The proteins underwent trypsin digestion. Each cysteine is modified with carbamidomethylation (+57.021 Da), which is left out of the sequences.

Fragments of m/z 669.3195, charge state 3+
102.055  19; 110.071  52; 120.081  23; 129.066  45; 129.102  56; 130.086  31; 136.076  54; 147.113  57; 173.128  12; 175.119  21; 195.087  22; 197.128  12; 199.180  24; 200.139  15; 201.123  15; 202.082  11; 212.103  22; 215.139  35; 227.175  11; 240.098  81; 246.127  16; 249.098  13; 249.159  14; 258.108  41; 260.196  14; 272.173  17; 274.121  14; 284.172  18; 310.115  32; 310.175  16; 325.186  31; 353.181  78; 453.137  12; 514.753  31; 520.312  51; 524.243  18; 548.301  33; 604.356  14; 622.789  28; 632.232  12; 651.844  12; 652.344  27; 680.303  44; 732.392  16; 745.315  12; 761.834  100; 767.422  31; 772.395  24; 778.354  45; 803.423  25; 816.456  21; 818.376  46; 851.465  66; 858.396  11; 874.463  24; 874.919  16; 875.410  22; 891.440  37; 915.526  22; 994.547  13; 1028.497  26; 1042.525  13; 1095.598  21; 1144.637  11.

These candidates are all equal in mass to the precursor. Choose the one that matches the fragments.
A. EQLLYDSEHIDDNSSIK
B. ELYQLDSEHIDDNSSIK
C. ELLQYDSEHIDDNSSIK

Candidate A.

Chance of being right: 0.99
Fragment annotation: y13++ = 761.834, b2-H2O = 240.098, b3-H2O = 353.181, y1 = 147.113, y1-H2O = 129.102, Y immonium = 136.076, H immonium = 110.071, y14++ = 818.376, y7 = 778.354, y12++ = 680.303, b2 = 258.108, y8 = 891.440, y5 = 548.301, y9++ = 514.753, y1-NH3 = 130.086, y11++ = 622.789, y9 = 1028.497, int. LL-CO = 199.180, a1 = 102.055, y15++ = 874.919, int. SI = 201.123, y2 = 260.196, int. SI-CO = 173.128, int. NS = 202.082, int. LL = 227.175